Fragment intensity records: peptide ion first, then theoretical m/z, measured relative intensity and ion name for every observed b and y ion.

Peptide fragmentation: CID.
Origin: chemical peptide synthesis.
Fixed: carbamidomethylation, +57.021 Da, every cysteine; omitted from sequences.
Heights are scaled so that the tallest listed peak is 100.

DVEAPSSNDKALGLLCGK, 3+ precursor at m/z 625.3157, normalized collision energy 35
204.134	1	y2
215.103	9	b2
239.128	1	y4^2
295.670	1	y5^2
324.181	1	y6^2
344.145	7	b3
364.165	1	y3
380.723	1	y7^2
415.182	13	b4
416.241	2	y8^2
477.249	4	y4
480.289	1	y9^2
512.235	1	b5
522.236	1	b10^2
537.802	1	y10^2
557.754	2	b11^2
590.333	2	y5
594.824	1	y11^2
599.267	1	b6
614.296	10	b12^2
638.340	1	y12^2
642.807	1	b13^2
647.354	11	y6
681.856	2	y13^2
686.299	1	b7
699.349	2	b14^2
730.382	82	y14^2
755.891	2	b15^2
760.439	2	y7
765.901	35	y15^2
800.342	1	b8
830.422	100	y16^2
831.476	15	y8
835.906	1	b16^2
915.369	1	b9
959.571	1	y9
1043.464	1	b10
1074.598	1	y10
1114.501	1	b11
1188.641	1	y11
1284.607	1	b13
1362.705	1	y13

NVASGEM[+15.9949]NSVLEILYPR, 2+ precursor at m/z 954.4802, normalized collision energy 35
272.172	17	y2
285.156	2	b3
372.188	3	b4
429.209	1	b5
435.235	100	y3
545.319	2	y9^2
548.319	60	y4
558.252	3	b6
602.340	1	y10^2
661.403	52	y5
705.287	5	b7
740.379	2	y12^2
768.890	3	y13^2
790.446	40	y6
812.406	14	y14^2
819.330	8	b8
847.925	48	y15^2
897.459	6	y16^2
903.530	45	y7
906.362	9	b9
1002.598	11	y8
1005.431	12	b10
1089.630	14	y9
1118.515	12	b11
1203.673	13	y10
1247.557	21	b12
1350.709	12	y11
1360.641	30	b13
1473.725	64	b14
1479.751	6	y12
1536.773	14	y13
1623.805	12	y14
1636.789	55	b15
1694.842	5	y15
1733.841	3	b16

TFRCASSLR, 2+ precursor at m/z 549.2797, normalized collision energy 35
175.119	33	y1
249.123	13	b2
267.156	1	y5^2
283.131	1	b4^2
288.203	8	y2
318.650	3	b5^2
347.171	3	y6^2
362.166	4	b6^2
375.235	13	y3
405.224	24	b3
405.682	24	b7^2
425.222	16	y7^2
462.224	30	b8^2
462.267	30	y4
498.756	14	y8^2
533.304	37	y5
565.255	7	b4
636.292	14	b5
693.335	100	y6
723.324	16	b6
810.356	30	b7
849.436	3	y7
923.440	75	b8
996.504	1	y8

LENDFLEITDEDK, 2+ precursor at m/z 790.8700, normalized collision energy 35
243.134	7	b2
262.140	4	y2
357.177	4	b3
391.182	6	y3
425.195	1	y7^2
472.204	14	b4
481.737	1	y8^2
506.209	32	y4
555.272	1	y9^2
607.257	83	y5
612.785	1	y10^2
619.272	26	b5
669.807	15	y11^2
720.341	66	y6
732.356	29	b6
734.328	8	y12^2
849.384	100	y7
861.399	26	b7
962.468	84	y8
974.483	28	b8
1075.531	14	b9
1109.536	42	y9
1190.558	10	b10
1224.563	20	y10
1319.600	7	b11
1338.606	61	y11
1434.627	6	b12
1467.649	2	y12

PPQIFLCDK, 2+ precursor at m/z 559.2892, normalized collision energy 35
195.113	98	b2
262.140	11	y2
268.131	3	y4^2
323.171	47	b3
398.207	15	y6^2
422.170	21	y3
436.255	26	b4
462.236	21	y7^2
510.763	91	y8^2
535.254	47	y4
583.324	36	b5
682.323	28	y5
696.408	16	b6
795.407	100	y6
856.439	15	b7
923.466	30	y7
971.466	45	b8
1020.518	25	y8

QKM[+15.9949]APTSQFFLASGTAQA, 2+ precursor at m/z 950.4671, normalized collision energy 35
289.151	3	y3
390.198	5	y4
404.196	11	b3
447.220	14	y5
475.233	10	b4
518.250	6	b9^2
534.252	34	y6
572.286	13	b5
591.784	6	b10^2
605.289	60	y7
648.326	9	b11^2
673.334	12	b6
718.373	48	y8
727.361	19	b13^2
760.366	48	b7
806.395	27	b15^2
841.914	47	b16^2
865.441	47	y9
886.438	74	y17^2
888.424	65	b8
905.943	77	b17^2
1012.510	27	y10
1035.493	18	b9
1140.568	100	y11
1182.561	28	b10
1227.600	14	y12
1295.645	36	b11
1328.648	2	y13
1366.682	63	b12
1425.701	47	y14
1453.714	20	b13
1496.738	5	y15
1510.736	5	b14
1611.784	9	b15
1643.773	6	y16
1682.821	15	b16
1771.868	1	y17

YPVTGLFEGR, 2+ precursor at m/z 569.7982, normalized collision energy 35
175.119	2	y1
232.140	9	y2
261.123	19	b2
311.171	1	y5^2
339.682	1	y6^2
360.192	13	b3
361.183	8	y3
390.206	4	y7^2
439.740	5	y8^2
461.239	11	b4
488.267	82	y9^2
508.251	23	y4
518.261	3	b5
621.336	10	y5
631.345	5	b6
678.357	54	y6
778.413	2	b7
779.405	100	y7
878.473	52	y8
907.456	5	b8
964.477	1	b9
975.526	7	y9

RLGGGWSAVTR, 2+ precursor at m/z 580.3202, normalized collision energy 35
175.119	27	y1
221.132	1	b5^2
267.156	1	y5^2
270.192	4	b2
276.167	8	y2
314.172	2	b6^2
327.214	4	b3
357.688	3	b7^2
360.195	1	y6^2
375.235	9	y3
384.235	17	b4
388.706	1	y7^2
393.206	4	b8^2
417.217	1	y8^2
441.257	8	b5
442.741	6	b9^2
446.272	10	y4
493.264	19	b10^2
502.270	2	y10^2
533.304	16	y5
627.336	18	b6
714.368	20	b7
719.383	19	y6
776.405	9	y7
785.405	85	b8
833.426	12	y8
884.474	100	b9
890.448	93	y9
985.521	71	b10
1003.532	100	y10

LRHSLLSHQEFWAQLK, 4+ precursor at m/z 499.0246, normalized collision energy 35
147.113	3	y1
165.433	1	b4^3
203.127	1	b5^3
204.129	4	b3^2
230.150	3	y4^2
240.822	2	b6^3
247.645	8	b4^2
260.197	8	y2
269.833	6	b7^3
270.192	6	b2
304.187	18	b5^2
315.519	12	b8^3
323.190	7	y5^2
358.205	27	b9^3
360.729	12	b6^2
388.255	9	y3
396.724	13	y6^2
401.219	83	b10^3
404.245	2	b7^2
407.251	28	b3
425.216	4	y10^3
450.242	25	b11^3
459.293	88	y4
461.245	12	y7^2
472.775	43	b8^2
494.283	3	b4
512.269	12	b12^3
525.274	15	y8^2
529.616	6	y13^3
535.948	4	b13^3
536.804	13	b9^2
575.302	6	y14^3
578.634	4	b14^3
593.804	17	y9^2
601.325	55	b10^2
607.367	15	b5
616.329	5	b15^3
627.336	8	y15^3
637.320	31	y10^2
645.372	60	y5
674.860	63	b11^2
693.862	100	y11^2
720.452	11	b6
750.404	15	y12^2
767.899	13	b12^2
792.440	40	y6
793.920	25	y13^2
803.418	11	b13^2
807.484	7	b7
862.449	1	y14^2
867.447	9	b14^2
921.483	16	y7
923.989	4	b15^2
940.500	1	y15^2
944.542	1	b8
1049.542	4	y8
1072.601	1	b9
1186.600	1	y9
1273.632	1	y10